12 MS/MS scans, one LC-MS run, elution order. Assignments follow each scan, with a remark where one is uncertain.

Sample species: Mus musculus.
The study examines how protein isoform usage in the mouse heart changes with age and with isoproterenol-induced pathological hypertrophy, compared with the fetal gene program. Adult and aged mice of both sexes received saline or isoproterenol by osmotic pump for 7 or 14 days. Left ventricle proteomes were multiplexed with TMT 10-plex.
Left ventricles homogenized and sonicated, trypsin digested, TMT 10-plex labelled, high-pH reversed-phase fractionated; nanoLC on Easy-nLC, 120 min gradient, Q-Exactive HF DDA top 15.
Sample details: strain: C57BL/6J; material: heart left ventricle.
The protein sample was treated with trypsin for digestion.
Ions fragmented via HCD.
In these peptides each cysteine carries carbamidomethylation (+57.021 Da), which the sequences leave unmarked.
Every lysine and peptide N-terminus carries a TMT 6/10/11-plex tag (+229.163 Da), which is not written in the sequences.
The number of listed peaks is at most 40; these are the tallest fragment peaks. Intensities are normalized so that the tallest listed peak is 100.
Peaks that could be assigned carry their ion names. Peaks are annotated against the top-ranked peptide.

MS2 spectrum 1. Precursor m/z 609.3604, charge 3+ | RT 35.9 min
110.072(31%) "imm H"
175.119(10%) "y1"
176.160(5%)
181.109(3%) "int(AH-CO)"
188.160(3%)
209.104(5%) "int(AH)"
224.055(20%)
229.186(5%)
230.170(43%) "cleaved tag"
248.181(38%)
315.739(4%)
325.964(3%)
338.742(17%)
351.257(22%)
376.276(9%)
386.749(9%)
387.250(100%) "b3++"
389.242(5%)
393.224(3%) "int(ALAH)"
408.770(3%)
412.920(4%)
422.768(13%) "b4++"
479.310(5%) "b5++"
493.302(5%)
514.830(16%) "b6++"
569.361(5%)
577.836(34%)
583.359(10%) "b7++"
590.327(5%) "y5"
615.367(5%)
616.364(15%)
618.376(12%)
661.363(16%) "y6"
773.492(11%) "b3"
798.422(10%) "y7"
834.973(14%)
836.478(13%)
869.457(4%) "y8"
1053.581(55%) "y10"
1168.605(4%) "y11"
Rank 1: AKN(+0.98)ALAHALQSSR (confidence 99%)
Modifications: deamidation on N3
Calculated monoisotopic mass: 1825.0576 Da
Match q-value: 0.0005

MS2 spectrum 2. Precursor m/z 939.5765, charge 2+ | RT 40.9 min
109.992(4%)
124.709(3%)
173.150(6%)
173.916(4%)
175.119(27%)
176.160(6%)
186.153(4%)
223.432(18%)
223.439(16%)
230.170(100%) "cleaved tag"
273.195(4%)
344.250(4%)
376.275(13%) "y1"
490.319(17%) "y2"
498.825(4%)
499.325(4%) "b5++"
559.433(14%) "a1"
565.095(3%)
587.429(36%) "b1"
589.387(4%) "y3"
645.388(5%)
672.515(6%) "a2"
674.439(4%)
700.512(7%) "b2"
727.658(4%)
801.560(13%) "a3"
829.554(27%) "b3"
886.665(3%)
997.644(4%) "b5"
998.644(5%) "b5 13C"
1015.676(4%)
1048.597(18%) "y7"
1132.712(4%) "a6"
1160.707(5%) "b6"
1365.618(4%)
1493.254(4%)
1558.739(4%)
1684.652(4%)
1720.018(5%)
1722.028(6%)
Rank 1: KLEPAYQVNK selected as M+1 (confidence 99%)
Modifications: only the fixed ones
Calculated monoisotopic mass: 1876.1391 Da
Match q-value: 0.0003

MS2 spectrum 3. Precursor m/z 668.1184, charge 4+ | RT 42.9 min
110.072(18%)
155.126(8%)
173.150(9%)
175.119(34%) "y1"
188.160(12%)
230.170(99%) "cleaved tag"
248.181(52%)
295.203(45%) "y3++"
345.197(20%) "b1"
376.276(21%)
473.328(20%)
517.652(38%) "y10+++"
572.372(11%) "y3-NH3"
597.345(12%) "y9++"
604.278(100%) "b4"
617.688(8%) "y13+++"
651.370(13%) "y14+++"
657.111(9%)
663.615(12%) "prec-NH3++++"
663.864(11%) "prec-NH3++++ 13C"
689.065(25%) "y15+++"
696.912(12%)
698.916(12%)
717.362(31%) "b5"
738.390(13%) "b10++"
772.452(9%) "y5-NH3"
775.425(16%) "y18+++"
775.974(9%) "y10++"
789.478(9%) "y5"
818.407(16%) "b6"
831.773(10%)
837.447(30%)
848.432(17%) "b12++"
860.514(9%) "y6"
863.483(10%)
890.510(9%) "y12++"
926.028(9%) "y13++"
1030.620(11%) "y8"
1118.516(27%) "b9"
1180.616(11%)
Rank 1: DGSDITANDKYGLAAEGKR selected as M+1 (confidence 99%)
Modifications: only the fixed ones
Calculated monoisotopic mass: 2667.4436 Da
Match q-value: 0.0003

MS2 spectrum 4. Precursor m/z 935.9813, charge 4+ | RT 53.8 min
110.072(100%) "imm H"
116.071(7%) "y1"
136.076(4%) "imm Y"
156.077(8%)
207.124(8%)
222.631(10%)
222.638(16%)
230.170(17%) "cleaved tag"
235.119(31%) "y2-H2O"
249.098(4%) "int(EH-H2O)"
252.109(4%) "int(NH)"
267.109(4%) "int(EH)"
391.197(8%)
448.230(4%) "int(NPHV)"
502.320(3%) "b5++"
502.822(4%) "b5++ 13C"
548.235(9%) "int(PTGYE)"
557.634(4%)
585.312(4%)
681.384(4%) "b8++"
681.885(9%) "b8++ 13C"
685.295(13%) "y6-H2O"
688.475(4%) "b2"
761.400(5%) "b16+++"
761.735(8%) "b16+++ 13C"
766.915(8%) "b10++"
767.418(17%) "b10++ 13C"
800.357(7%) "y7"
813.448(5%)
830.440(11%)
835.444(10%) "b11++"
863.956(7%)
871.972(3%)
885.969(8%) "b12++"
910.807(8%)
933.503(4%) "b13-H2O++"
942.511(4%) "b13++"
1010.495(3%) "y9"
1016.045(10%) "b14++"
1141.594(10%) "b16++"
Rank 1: TKPFAWGDGNHTLFHNPHVNPLPTGYEHP selected as M+2 (confidence 85%) / anything else (confidence 15%)
Modifications: only the fixed ones
Calculated monoisotopic mass: 3737.8897 Da
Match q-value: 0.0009

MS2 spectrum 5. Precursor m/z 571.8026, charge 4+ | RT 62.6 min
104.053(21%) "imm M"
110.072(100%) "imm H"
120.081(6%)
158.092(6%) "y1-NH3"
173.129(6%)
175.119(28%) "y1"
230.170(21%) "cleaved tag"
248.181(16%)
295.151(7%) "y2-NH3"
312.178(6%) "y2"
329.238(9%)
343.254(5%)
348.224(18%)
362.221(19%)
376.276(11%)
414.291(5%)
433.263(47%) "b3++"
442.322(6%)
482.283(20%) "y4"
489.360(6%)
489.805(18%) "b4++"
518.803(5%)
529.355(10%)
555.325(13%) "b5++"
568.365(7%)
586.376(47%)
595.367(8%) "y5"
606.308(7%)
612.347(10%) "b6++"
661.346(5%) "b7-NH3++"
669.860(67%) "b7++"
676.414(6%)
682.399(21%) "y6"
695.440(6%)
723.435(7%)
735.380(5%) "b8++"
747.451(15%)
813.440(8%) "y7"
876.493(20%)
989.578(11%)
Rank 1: KYDLMNDMMSLGIHR selected as M+2 (confidence 99%)
Modifications: only the fixed ones
Calculated monoisotopic mass: 2281.1787 Da
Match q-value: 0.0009

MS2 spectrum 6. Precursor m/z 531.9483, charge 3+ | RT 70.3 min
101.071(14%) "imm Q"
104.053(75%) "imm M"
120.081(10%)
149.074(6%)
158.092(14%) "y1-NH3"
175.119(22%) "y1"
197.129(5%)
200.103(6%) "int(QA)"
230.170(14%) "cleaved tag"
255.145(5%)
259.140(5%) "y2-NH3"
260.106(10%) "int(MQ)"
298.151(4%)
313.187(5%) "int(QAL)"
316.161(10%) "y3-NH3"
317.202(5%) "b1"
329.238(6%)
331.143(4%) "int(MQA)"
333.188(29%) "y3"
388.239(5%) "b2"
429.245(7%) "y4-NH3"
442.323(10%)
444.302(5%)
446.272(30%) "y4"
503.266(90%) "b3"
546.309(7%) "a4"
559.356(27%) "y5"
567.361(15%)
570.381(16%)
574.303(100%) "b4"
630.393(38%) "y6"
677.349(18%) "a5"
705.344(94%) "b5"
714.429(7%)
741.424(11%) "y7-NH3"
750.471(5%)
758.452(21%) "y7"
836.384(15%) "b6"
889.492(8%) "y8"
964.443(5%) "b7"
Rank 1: SADAMMQALLGTR (confidence 99%)
Modifications: only the fixed ones
Calculated monoisotopic mass: 1592.8217 Da
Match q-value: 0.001

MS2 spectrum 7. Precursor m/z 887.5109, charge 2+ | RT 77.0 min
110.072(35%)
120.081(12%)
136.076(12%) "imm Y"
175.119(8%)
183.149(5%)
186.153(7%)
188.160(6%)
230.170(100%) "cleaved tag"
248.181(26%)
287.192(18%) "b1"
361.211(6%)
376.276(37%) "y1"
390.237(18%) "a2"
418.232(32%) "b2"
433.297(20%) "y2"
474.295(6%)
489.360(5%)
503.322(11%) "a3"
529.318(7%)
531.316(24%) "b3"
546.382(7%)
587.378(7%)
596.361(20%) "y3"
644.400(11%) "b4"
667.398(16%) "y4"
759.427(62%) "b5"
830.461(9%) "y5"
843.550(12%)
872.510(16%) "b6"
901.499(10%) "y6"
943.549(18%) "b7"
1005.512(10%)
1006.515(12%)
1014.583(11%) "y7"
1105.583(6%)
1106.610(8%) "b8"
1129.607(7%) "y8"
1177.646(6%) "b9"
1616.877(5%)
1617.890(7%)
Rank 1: GMLLDLAYAYGK selected as M+1 (confidence 99%)
Modifications: only the fixed ones
Calculated monoisotopic mass: 1771.9948 Da
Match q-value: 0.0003

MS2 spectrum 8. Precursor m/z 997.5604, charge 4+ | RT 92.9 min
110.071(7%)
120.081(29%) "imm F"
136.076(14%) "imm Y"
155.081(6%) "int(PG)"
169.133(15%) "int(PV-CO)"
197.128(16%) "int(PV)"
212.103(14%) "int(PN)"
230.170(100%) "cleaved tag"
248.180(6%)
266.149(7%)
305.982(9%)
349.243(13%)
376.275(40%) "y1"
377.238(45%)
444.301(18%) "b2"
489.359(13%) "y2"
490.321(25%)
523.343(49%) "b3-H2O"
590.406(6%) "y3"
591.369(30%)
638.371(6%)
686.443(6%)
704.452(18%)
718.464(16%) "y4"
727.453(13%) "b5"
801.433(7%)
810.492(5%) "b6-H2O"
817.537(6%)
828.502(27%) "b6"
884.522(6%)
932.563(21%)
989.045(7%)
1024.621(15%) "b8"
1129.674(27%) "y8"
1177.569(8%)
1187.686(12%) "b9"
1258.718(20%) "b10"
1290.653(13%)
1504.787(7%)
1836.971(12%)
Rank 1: LTPSVTPVYAPGFPSVVAPNFSLGVEPNSLQTLK selected as M+2 (confidence 85%) / anything else (confidence 15%)
Modifications: only the fixed ones
Calculated monoisotopic mass: 3984.2018 Da
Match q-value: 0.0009

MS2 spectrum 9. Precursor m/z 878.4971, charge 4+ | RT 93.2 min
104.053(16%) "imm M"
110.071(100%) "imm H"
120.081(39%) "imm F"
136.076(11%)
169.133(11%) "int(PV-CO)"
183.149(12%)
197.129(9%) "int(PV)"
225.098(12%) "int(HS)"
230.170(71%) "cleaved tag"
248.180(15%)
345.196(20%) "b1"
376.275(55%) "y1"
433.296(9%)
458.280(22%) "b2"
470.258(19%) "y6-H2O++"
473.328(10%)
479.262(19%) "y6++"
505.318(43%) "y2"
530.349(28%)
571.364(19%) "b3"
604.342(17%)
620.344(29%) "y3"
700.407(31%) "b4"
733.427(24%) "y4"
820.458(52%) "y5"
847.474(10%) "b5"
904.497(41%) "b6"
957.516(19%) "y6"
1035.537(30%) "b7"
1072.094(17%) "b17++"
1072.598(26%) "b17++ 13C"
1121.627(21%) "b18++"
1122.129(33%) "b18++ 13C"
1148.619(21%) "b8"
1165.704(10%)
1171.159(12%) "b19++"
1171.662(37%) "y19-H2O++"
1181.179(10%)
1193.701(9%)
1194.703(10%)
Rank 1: DLIEFGMIPEFVGRLPVVVPLHSLDEK selected as M+3 (confidence 99%)
Modifications: only the fixed ones
Calculated monoisotopic mass: 3506.9617 Da
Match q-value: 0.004

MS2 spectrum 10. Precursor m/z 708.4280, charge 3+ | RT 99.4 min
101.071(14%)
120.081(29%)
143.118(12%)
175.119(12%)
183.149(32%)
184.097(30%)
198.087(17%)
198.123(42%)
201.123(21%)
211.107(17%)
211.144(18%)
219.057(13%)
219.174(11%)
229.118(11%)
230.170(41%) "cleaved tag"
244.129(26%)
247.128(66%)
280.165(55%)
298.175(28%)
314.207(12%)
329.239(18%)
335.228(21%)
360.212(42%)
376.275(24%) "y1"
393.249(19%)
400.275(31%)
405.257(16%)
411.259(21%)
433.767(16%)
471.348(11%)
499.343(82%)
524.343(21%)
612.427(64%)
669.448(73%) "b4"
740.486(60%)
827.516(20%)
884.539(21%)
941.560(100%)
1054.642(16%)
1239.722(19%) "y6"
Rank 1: LVNLNVKYNNDK selected as M+2 (confidence 40%) / anything else (confidence 60%)

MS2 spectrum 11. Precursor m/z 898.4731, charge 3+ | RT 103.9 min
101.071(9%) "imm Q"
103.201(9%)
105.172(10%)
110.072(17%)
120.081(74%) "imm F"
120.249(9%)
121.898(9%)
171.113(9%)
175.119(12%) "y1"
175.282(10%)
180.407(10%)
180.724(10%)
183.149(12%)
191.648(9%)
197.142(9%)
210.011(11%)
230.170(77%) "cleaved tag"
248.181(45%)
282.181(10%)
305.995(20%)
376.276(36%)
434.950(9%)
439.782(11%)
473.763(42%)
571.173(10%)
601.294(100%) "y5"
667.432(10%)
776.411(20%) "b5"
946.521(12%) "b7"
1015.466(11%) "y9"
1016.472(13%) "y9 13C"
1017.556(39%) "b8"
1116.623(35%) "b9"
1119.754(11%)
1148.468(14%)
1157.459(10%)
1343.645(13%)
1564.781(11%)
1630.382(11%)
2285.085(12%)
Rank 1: VDQGFLGAVISLFTPTTDPEAER selected as M+1 (confidence 90%)
Modifications: only the fixed ones
Calculated monoisotopic mass: 2691.3959 Da
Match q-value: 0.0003

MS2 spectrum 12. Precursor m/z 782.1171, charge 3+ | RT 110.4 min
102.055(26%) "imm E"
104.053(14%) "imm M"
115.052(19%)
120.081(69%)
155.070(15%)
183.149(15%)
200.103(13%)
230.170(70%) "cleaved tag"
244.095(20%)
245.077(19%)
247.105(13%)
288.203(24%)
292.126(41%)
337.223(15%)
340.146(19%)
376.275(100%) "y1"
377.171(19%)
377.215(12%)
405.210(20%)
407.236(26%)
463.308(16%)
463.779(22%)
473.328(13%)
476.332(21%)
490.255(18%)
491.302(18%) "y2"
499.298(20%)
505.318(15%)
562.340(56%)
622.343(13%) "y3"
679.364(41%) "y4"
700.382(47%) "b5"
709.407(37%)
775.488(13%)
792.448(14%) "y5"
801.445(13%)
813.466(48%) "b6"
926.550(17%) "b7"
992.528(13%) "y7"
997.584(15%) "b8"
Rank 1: GALDNLLAQLIAELGMDK selected as M+1 (confidence 98%)
Modifications: only the fixed ones
Calculated monoisotopic mass: 2342.3285 Da
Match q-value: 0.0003